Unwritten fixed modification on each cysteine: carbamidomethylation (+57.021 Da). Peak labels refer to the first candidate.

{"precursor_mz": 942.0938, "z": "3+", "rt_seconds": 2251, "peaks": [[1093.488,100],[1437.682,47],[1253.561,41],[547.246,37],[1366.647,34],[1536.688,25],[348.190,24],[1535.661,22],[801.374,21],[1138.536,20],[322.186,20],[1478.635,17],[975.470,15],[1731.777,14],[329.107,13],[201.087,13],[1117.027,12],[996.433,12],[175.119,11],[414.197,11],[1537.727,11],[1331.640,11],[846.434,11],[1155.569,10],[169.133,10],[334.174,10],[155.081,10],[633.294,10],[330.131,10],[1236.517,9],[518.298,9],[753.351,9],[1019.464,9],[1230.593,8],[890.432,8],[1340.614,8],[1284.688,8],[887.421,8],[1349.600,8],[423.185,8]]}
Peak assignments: 175.119 -> y1+ | 322.186 -> y2+ | 753.351 -> y6+ | 996.433 -> y8+ | 1093.488 -> y9+ | 547.246 -> y9++ | 1117.027 -> y19++ | 201.087 -> b2+ | 330.131 -> b3+ | 1236.517 -> b10+ | 1349.600 -> b11+ | 1478.635 -> b12+ | 1535.661 -> b13+ | 1731.777 -> b15+ | 155.081 -> GP internal
Best match: AEEFDPERFDLEGPVPNETNTDFR
Estimated probability: 0.99
PTMs: none; Molecular formula: C123H178N32O45; Calculated mass: 2823.2624 Da; Intensity explained: 44%; Backbone bonds with an ion: 12 of 23
Likely interfering peptide: LAYVALDYEQELETAR (2+), giving 348.190 -> b3+ | 518.298 -> b5+ | 846.434 -> y7+ | 975.470 -> y8+ | 1138.536 -> y9+ | 1253.561 -> y10+ | 1366.647 -> y11+ | 1437.682 -> y12+

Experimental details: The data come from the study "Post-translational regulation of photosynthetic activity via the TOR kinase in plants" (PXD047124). The sample was taken from Nicotiana benthamiana. Sample details: material: leaf; treatment: biotin labelling; time: 30 min; extract: streptavidin enrichment of biotinylated proteins. The proteins were cleaved with trypsin. MS/MS on Q Exactive, fragmentation by HCD.